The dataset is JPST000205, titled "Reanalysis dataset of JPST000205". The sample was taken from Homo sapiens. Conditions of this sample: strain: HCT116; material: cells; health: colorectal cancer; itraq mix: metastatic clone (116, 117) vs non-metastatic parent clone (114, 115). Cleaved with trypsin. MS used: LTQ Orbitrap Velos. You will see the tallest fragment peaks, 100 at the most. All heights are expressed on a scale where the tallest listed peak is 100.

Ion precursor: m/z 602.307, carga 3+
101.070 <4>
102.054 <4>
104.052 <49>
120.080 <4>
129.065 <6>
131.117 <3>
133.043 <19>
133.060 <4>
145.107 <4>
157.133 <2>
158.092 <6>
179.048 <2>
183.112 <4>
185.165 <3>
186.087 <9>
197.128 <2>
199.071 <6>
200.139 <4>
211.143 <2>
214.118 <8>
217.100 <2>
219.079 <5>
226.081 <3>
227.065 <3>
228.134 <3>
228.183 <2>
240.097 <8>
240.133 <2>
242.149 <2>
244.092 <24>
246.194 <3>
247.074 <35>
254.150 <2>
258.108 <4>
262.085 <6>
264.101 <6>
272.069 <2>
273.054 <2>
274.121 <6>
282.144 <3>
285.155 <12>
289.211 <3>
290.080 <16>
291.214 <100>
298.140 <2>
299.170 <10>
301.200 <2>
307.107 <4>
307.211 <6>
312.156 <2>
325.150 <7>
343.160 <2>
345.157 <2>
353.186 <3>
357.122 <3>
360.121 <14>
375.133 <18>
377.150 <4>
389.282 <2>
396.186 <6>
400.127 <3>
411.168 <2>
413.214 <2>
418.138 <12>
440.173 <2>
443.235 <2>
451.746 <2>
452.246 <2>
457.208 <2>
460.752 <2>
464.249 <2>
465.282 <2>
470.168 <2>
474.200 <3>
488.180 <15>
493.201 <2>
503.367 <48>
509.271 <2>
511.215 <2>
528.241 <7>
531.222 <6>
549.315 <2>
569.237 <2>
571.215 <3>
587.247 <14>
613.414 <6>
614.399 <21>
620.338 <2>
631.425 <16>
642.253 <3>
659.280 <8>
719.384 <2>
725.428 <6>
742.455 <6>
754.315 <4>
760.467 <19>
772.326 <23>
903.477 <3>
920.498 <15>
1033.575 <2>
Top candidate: (ac)-AMDQVNALC(cam)EQLVK(itraq4)
Match confidence: very strong, 99%
Runners-up: none
Formula: C73[13C]3H129N20[15N]O25S2 | Bonds covered: 9 of 13 | Protein: Exportin-5 (XPO5, Q9HAV4) | Residues: 2-15 | Protein's organism: Homo sapiens | Measured neutral mass: 1803.899 Da | Order not shown by the fragments: A1-D3, N6-A7, L12-V13
Peak annotations: Imm-Q (101.070), Imm-E (102.054), Imm-M (104.052), Imm-C(cam) (133.043), internal-NA-CO (158.092), internal-NA (186.087), internal-QV-CO (200.139), internal-VN (214.118), a2 (217.100), internal-MD-CO (219.079), internal-QV (228.134), internal-EQ-H2O (240.097), internal-QL (242.149), internal-DQ (244.092), internal-MD (247.074), internal-EQ (258.108), internal-C(cam)E-CO (262.085), internal-C(cam)E-H2O (272.069), internal-LC(cam) (274.121), internal-VNA (285.155), internal-C(cam)E (290.080), y1 (291.214), internal-NAL (299.170), internal-DQV (343.160), internal-ALC(cam) (345.157), b3 (360.121), internal-MDQ (375.133), internal-C(cam)EQ-H2O (400.127), internal-QVNA (413.214), internal-C(cam)EQ (418.138), y6-H2O^2+ (451.746), y6^2+ (460.752), b4-H2O (470.168), internal-MDQV (474.200), b4 (488.180), y3 (503.367), internal-LC(cam)EQ (531.222), b5-H2O (569.237), b5 (587.247), y4-H2O (613.414), y4-NH3 (614.399), y4 (631.425), y5-H2O (742.455), b7-H2O (754.315), y5 (760.467), b7 (772.326), y6-NH3 (903.477), y6 (920.498), y7 (1033.575)